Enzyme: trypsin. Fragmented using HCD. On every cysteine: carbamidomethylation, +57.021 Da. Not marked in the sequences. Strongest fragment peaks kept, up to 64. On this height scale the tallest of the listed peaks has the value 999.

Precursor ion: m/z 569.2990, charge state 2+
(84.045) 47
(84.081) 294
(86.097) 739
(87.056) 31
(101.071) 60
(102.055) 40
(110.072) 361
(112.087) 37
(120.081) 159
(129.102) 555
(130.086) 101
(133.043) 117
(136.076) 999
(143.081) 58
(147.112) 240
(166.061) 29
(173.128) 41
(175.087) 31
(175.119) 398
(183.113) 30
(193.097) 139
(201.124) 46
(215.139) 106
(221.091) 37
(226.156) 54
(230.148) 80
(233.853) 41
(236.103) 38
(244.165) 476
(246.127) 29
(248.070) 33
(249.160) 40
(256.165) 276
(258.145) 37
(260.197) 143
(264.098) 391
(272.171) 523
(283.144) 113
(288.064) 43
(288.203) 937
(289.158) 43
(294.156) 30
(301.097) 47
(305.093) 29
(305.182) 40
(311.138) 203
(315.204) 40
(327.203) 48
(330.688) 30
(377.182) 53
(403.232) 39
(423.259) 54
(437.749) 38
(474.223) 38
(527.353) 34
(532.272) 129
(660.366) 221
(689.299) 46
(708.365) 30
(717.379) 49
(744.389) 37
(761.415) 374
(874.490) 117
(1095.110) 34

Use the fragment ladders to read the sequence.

Precursor record: m/z 569.2990 | charge 2+ | neutral mass 1136.583 Da.

y series from the C-terminal end, starting value H2O + H+ (19.018):
y1 175.119: +156.101 = R
y2 288.203: +113.084 = L/I
y3 403.232: +115.029 = D
y4 532.272: +129.040 = E
y5 660.366: +128.094 = K
y6 761.415: +101.049 = T
MH+ exceeds the last y ion by 376.18, corresponding to unidentified residues

b ladder (N-terminus first), start = proton (1.007):
b? 264.098: +263.091 = unidentified residues
b? 377.182: +113.084 = L/I

What the steps support is [263.091]LTKEDLR; they leave the rest open. Mass does not tell L from I, so L stands for either.

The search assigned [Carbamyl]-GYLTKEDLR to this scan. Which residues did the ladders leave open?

- [Carbamyl]-GY: calculated 263.091, observed 263.091
The peptide's calculated mass is 1136.583 Da.

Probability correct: 0.99
Peak identities:
m/z 136.076: imm. Y
m/z 288.203: y_2
m/z 86.097: imm. L/I
m/z 175.119: y_1
m/z 264.098: b_2
m/z 761.415: y_6
m/z 84.081: imm. K-NH3
m/z 660.366: y_5
m/z 532.272: y_4
m/z 215.139: int(LT)
m/z 230.148: int(TK)
m/z 377.182: b_3
m/z 84.045: imm. E-H2O
m/z 102.055: imm. E
m/z 403.232: y_3
m/z 474.223: int(TKED)
m/z 437.749: y_7++
m/z 236.103: a_2
m/z 258.145: int(KE)
m/z 112.087: imm. R-NH3
m/z 744.389: y_6-NH3
m/z 330.688: y_5++